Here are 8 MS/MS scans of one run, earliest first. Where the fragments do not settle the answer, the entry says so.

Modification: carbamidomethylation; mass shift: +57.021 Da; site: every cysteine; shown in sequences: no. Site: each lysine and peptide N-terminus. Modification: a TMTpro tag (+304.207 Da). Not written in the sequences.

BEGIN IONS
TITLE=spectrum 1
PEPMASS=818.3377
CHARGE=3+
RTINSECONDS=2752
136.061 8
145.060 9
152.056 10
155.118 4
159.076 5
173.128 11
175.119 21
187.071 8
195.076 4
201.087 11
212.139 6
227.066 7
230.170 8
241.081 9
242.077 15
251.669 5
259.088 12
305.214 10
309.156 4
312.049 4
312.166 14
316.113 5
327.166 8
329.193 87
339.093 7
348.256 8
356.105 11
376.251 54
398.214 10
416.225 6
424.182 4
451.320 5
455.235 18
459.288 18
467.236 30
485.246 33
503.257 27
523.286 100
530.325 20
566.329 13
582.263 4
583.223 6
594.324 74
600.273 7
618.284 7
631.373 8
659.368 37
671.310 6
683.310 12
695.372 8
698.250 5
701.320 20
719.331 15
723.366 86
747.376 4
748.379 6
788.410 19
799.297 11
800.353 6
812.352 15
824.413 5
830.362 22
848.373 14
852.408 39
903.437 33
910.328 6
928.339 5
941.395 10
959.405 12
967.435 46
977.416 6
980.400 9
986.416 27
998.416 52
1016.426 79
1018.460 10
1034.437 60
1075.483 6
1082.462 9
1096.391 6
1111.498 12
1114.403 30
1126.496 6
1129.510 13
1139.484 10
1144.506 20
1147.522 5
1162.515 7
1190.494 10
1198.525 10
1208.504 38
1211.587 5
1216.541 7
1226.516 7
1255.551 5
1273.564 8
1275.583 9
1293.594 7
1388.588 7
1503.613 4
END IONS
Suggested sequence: AM(ox)AEEDN(deam)GS(ph)IGEETDSSPGR
Est. probability: 90%
Modified residues: oxidation on M2, deamidation on N7 and phosphorylation on S9; Precursor neutral mass: 2451.991 Da
Matched peaks:
y1 175.12
y3 329.19
y4 416.23
y5 503.26
y6 618.28
y7 719.33
y8 848.37
y9 977.42
y10 1034.44
y11 1147.52
b1 376.25
b2 523.29
b3 594.32
b4 723.37
b5 852.41
b6 967.44
b7 1082.46
b8 1139.48
y3-NH3 312.17
y4-H2O 398.21
y5-H2O 485.25
y6-H2O 600.27
y7-H2O 701.32
y8-H2O 830.36
y9-H2O 959.41
y10-H2O 1016.43
y11-H2O 1129.51
y12-H3PO4 1216.54
y13-H3PO4 1273.56
y14-H3PO4 1388.59
y15-H3PO4 1503.61
b2-CH4SO 459.29
b3-CH4SO 530.33
b4-CH4SO 659.37
b5-CH4SO 788.41
b6-CH4SO 903.44
b7-CH4SO 1018.46
b8-CH4SO 1075.48
b9-H3PO4 1208.50
a1 348.26
a3 566.33
a4 695.37
a5 824.41
int. GE-CO 159.08
int. GE 187.07
int. AE 201.09
int. GEE 316.11
intact tag 305.21

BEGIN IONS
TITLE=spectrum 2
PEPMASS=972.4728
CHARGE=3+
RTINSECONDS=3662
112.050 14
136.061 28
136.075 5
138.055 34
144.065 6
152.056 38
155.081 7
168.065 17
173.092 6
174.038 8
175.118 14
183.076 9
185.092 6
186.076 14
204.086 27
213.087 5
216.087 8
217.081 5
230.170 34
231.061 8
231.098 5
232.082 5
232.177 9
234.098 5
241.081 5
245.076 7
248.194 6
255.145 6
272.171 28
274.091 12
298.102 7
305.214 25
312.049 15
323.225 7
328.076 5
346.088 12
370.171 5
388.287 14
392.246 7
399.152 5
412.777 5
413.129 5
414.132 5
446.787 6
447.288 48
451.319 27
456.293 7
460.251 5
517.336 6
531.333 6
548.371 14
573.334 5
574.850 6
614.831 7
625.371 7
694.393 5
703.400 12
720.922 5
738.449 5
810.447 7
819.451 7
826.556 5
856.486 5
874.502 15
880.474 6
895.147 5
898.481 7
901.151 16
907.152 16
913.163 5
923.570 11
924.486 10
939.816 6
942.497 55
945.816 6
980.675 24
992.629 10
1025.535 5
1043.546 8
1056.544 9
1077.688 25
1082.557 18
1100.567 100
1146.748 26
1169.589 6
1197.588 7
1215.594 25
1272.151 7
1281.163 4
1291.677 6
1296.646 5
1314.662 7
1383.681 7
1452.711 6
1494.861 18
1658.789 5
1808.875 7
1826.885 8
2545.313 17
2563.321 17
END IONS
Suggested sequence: SKSPAS(ph)T(ph)SSVN(deam)GTPGSQLSTPR
Est. probability: 85%
Modified residues: phosphorylation on S6, phosphorylation on T7 and deamidation on N11; Precursor neutral mass: 2914.397 Da
Matched peaks:
y1 175.12
y2 272.17
y4 460.25
y5 573.33
y9 942.50
y10 1043.55
y11 1100.57
y12 1215.59
y13 1314.66
b1 392.25
b2++ 412.78
b3++ 456.29
y2-NH3 255.15
y9-H2O 924.49
y10-H2O 1025.54
y11-H2O 1082.56
y12-H2O 1197.59
y13-H2O 1296.65
y14-H2O 1383.68
b3-H2O++ 447.29
b5-H2O++ 531.33
b6-H3PO4++ 574.85
b6-H2O++ 614.83
prec-H3PO4+++ 939.82
int. PGSQ 370.17
intact tag 305.21

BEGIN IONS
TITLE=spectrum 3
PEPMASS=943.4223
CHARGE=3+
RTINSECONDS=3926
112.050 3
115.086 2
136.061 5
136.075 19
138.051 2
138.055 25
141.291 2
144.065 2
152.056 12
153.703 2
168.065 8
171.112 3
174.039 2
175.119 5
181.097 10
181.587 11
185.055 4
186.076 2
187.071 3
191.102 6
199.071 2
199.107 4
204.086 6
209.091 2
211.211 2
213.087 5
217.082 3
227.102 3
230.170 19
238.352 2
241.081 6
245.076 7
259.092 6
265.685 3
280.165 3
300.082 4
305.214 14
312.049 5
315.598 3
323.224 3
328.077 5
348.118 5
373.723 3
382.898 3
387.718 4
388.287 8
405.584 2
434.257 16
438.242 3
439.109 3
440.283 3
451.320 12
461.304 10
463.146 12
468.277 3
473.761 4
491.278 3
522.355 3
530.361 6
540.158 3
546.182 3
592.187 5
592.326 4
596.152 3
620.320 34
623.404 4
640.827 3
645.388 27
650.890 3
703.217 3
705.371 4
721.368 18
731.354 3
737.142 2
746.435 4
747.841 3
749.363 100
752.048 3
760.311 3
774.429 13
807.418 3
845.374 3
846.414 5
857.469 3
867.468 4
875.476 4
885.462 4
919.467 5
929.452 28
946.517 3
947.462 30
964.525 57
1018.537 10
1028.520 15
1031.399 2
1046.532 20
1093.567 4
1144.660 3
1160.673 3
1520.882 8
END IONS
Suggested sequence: EGEEPTVYS(ph)DDEEPKDETA
Est. probability: 85%
Runners-up: EGEEPTVY(ph)SDDEEPKDETA (15%)
The peaks do not settle the modification site.
Modified residues: phosphorylation on S9; Precursor neutral mass: 2827.245 Da
Matched peaks under the best match:
y2 191.10
y5 867.47
y6 964.53
y7 1093.57
b1 434.26
b2 491.28
b3 620.32
b4 749.36
b5 846.41
b6 947.46
b7 1046.53
y6-H2O 946.52
y6-H2O++ 473.76
b4-H2O 731.35
b6-H2O 929.45
b7-H2O 1028.52
a3 592.33
a4 721.37
a6 919.47
a7 1018.54
int. PT-CO 171.11
int. PT-H2O 181.10
int. GE 187.07
int. PT 199.11
int. EP-H2O 209.09
int. DE-CO 217.08
int. EP 227.10
int. EE-H2O 241.08
int. DE 245.08
int. EE 259.09
int. PK 530.36
int. PKD 645.39
int. EPKD 774.43
int. PKDET 875.48
immonium Y 136.08
intact tag 305.21

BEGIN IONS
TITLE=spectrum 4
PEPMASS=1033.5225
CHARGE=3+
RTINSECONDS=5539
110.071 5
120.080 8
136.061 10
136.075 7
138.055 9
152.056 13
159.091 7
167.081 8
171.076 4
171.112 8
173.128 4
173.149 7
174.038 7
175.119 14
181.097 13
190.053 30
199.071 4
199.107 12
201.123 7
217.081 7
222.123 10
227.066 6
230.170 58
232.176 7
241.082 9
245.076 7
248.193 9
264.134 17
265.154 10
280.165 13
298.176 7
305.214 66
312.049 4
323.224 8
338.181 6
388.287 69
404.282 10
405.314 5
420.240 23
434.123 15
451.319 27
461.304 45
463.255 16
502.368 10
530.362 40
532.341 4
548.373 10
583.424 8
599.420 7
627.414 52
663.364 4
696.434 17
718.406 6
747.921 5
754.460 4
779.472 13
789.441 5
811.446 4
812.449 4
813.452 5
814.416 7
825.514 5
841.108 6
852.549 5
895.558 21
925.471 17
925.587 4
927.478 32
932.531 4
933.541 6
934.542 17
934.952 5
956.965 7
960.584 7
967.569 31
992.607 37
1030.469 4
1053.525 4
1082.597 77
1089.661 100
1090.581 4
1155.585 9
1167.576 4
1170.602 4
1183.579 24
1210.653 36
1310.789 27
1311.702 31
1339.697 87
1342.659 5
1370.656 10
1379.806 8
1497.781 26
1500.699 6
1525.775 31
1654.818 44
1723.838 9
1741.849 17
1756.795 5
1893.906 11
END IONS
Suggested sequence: DKDDQEWESTS(ph)PPKPTVF
Est. probability: 95%
Modified residues: phosphorylation on S11; Precursor neutral mass: 3097.546 Da
Matched peaks:
y2 265.15
y4 463.26
y5 895.56
y6 992.61
y7 1089.66
b1 420.24
b2 852.55
b3 967.57
b4 1082.60
b5 1210.65
b6 1339.70
b7 1525.78
b8 1654.82
b9 1741.85
b9-H2O 1723.84
b13-H3PO4++ 1053.53
a6 1311.70
a7 1497.78
int. PTV-H2O 280.17
int. PTV 298.18
int. PPK 627.41
int. KDD 663.36
int. PPKPT 825.51
immonium F 120.08
immonium W 159.09
intact tag 305.21

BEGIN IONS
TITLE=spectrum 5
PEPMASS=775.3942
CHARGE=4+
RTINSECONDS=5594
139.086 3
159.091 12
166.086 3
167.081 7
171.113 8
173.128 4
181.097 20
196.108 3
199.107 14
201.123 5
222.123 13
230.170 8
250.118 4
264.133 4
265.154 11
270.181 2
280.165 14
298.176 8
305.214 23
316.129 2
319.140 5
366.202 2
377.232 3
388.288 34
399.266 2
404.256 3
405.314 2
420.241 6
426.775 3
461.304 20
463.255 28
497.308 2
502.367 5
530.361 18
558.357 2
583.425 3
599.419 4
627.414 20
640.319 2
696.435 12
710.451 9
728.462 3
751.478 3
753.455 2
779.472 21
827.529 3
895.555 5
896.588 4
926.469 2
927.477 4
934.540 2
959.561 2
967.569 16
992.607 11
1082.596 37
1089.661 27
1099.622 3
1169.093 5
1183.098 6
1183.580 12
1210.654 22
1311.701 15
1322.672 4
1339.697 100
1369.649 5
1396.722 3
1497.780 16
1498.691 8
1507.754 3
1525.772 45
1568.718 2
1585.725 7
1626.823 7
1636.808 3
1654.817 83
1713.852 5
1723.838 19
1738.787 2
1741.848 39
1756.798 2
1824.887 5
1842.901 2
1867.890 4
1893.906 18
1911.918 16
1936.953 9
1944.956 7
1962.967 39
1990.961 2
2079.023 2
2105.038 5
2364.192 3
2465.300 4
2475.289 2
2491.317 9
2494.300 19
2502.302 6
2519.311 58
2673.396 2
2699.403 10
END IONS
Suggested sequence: DKDDQEWESTS(ph)PPKPTVF
Est. probability: 95%
Modified residues: phosphorylation on S11; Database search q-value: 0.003; Precursor neutral mass: 3097.548 Da
Matched peaks:
y1 166.09
y2 265.15
y3 366.20
y4 463.26
y5 895.56
y6 992.61
y7 1089.66
b1 420.24
b2++ 426.78
b3 967.57
b4 1082.60
b5 1210.65
b6 1339.70
b7 1525.77
b8 1654.82
b9 1741.85
b10 1842.90
b6-NH3 1322.67
b7-H2O 1507.75
b8-H2O 1636.81
b9-H2O 1723.84
b10-H2O 1824.89
b11-H3PO4 1911.92
a6 1311.70
a7 1497.78
a8 1626.82
a9 1713.85
int. PT-CO 171.11
int. TV-CO 173.13
int. PT-H2O 181.10
int. PT 199.11
int. TV 201.12
int. PTV-H2O 280.17
int. PTV 298.18
int. EW 316.13
int. PK-CO 502.37
int. PK 530.36
int. PPK 627.41
int. PKPT 728.46
int. PKPTV 827.53
immonium W 159.09
intact tag 305.21

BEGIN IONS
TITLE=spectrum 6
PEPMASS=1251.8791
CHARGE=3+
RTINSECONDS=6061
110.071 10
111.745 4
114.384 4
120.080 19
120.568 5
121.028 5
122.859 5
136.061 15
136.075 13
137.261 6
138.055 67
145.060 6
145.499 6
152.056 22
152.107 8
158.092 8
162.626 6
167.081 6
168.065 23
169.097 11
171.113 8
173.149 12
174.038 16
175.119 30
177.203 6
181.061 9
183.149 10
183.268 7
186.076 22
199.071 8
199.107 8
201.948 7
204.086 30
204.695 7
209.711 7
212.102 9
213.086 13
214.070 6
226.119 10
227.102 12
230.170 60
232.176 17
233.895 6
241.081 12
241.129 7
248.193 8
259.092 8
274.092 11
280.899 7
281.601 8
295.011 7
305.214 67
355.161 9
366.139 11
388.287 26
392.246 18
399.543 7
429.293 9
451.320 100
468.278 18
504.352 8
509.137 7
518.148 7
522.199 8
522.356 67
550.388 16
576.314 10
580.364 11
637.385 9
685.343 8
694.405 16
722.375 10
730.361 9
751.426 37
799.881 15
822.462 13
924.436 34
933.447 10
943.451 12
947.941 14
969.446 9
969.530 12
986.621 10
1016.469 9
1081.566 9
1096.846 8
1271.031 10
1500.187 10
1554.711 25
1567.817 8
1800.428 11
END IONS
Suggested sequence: SNSFS(ph)DEREFS(ph)APST(ph)PTGTLEFAGGDAK
Est. probability: 15%
Runners-up: SNSFS(ph)DEREFSAPS(ph)T(ph)PTGTLEFAGGDAK (15%); SNS(ph)FSDEREFS(ph)APST(ph)PTGTLEFAGGDAK (10%); SNS(ph)FSDEREFSAPS(ph)T(ph)PTGTLEFAGGDAK (10%)
The peaks do not settle the modification site.
Precursor neutral mass: 3752.615 Da
Matched peaks under the best match:
y1 451.32
y2 522.36
y3 637.39
y4 694.41
y5 751.43
y6 822.46
y7 969.53
y13 1567.82
b1 392.25
b4-H2O 722.38
b6-H3PO4 924.44
immonium F 120.08
intact tag 305.21

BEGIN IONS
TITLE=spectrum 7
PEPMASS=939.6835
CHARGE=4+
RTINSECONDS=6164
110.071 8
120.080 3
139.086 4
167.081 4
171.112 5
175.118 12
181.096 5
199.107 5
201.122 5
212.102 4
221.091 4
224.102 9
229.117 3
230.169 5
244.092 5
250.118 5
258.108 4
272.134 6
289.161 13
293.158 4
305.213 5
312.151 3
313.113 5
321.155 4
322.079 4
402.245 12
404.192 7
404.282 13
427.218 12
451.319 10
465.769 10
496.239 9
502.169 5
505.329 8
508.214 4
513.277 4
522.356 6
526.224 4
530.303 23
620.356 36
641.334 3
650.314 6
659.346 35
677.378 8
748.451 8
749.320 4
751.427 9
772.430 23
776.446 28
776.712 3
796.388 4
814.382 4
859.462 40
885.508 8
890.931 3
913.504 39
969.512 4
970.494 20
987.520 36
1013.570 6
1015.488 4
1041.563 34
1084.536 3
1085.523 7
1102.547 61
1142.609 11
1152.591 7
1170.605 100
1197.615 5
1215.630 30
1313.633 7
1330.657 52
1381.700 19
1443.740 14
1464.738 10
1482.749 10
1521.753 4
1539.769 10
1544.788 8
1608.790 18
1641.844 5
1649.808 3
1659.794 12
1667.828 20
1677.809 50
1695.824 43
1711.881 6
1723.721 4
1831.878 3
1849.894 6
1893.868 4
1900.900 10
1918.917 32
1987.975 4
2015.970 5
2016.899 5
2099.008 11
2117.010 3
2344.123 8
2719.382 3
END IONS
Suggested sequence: VTN(deam)GVHQEPNT(ph)GS(ph)SPGSPTLDIDQSIEQLNR
Est. probability: 90%
Modified residues: deamidation on N3, phosphorylation on T11 and phosphorylation on S13; Precursor neutral mass: 3754.705 Da
Matched peaks:
y1 175.12
y2 289.16
y3 402.25
y4 530.30
y5 659.35
y6 772.43
y7 859.46
y8 987.52
y9 1102.55
y10 1215.63
y11 1330.66
y12 1443.74
y13 1544.79
y14 1641.84
b1 404.28
b2 505.33
b3 620.36
b4 677.38
b5 776.45
b6 913.50
b7 1041.56
b8 1170.61
b10 1381.70
y2-NH3 272.13
y4-NH3 513.28
y5-H2O 641.33
y8-H2O 969.51
y8-NH3 970.49
y9-H2O 1084.54
y9-NH3 1085.52
y10-H2O 1197.62
y11-NH3 1313.63
b8-H2O 1152.59
b11-H3PO4 1464.74
b12-H3PO4 1521.75
b17-H3PO4 2016.90
a5 748.45
a6 885.51
a7 1013.57
a8 1142.61
int. PT-CO 171.11
int. PT-H2O 181.10
int. PT 199.11
int. SI 201.12
int. PN 212.10
int. LD 229.12
int. DQ 244.09
int. QE 258.11
int. PTLD 427.22
immonium H 110.07
intact tag 305.21

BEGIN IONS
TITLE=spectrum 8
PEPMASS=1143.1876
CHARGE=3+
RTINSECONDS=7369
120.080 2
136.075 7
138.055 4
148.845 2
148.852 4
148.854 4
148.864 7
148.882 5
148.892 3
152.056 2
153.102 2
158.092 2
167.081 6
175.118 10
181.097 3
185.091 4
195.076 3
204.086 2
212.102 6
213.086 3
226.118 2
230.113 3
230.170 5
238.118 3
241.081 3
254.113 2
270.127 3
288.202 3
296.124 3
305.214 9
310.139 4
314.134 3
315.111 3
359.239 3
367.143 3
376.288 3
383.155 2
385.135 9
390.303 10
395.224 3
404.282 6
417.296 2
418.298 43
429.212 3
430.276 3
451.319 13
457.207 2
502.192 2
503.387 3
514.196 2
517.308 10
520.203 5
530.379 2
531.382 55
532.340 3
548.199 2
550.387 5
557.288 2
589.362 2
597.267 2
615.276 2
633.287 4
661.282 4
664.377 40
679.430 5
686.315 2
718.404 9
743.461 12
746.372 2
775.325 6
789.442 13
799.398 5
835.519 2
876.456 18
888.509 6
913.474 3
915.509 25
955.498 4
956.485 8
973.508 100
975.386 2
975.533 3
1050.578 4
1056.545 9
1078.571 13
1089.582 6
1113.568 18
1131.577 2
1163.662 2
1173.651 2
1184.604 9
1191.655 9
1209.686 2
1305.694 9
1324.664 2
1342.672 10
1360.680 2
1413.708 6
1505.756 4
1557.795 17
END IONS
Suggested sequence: LLPN(deam)GDY(ph)LNMS(ph)PSEAGTAGTPPDFSAALR
Est. probability: 90%
Modified residues: deamidation on N4, phosphorylation on Y7 and phosphorylation on S11; Precursor neutral mass: 3426.541 Da
Matched peaks:
y1 175.12
y2 288.20
y3 359.24
y4 430.28
y5 517.31
y6 664.38
y8 876.46
y9 973.51
y11 1131.58
y14 1360.68
b1 418.30
b2 531.38
b4 743.46
b6 915.51
y1-NH3 158.09
y9-H2O 955.50
y9-NH3 956.49
y10-H2O 1056.55
y11-H2O 1113.57
y11-H2O++ 557.29
y12-H2O 1184.60
y14-H2O 1342.67
y15-H2O 1413.71
a1 390.30
a2 503.39
int. PS-H2O 167.08
int. PS 185.09
int. AGT-H2O 212.10
int. PN(deam) 213.09
int. AGT 230.11
int. PSE-H2O 296.12
int. PPD 310.14
int. PSE 314.13
int. PN(deam)GD 385.14
int. PPDF 457.21
int. PPDFSA 615.28
immonium F 120.08
immonium Y 136.08
intact tag 305.21

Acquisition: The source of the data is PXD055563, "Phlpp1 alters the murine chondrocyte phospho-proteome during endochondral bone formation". Species: Mus musculus. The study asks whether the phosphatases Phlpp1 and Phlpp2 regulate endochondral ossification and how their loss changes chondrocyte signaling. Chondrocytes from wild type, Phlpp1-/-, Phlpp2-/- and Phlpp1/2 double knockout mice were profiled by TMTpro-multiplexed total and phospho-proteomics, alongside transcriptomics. Experimental condition: material: chondrocytes; extract: phosphopeptide enriched (Fe-NTA); fraction: 07. Proteolysis was carried out with trypsin. Run on Orbitrap Fusion Lumos.